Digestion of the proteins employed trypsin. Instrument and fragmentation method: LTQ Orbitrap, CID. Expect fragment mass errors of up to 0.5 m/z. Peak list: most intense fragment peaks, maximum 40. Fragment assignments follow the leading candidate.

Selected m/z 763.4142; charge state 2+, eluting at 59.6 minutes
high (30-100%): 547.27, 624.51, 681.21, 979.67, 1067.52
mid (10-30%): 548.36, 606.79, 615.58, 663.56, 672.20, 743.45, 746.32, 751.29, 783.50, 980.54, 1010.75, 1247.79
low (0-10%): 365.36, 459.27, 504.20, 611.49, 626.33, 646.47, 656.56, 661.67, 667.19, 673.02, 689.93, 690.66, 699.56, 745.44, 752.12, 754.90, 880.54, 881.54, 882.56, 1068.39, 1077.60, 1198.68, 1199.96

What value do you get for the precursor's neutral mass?
From (m/z − 1.00728) × 2 we get 1524.814 Da.

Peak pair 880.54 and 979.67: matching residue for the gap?
The two peaks differ by 99.13; this matches valine (V), residue mass 99.07.

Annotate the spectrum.
547.27: y5
646.47: y6
783.50: y7
1010.75: y10
1067.52: y11
1198.68: y12
656.56: y13^2
459.27: b4
743.45: b8
880.54: b9
979.67: b10
1247.79: b13
624.51: b13^2
681.21: b14^2
626.33: b7-18
548.36: y5 iso1
980.54: b10 iso1
1068.39: y11 iso1

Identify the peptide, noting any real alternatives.
ITIMGGAVHVPGNLF, near certain

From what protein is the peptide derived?
Inosineuridine preferring nucleoside hydrolase family protein (ACA1_101060, L8GG65), residues 173 to 187.

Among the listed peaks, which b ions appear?
b4, b8, b9, b10, b13 and b14.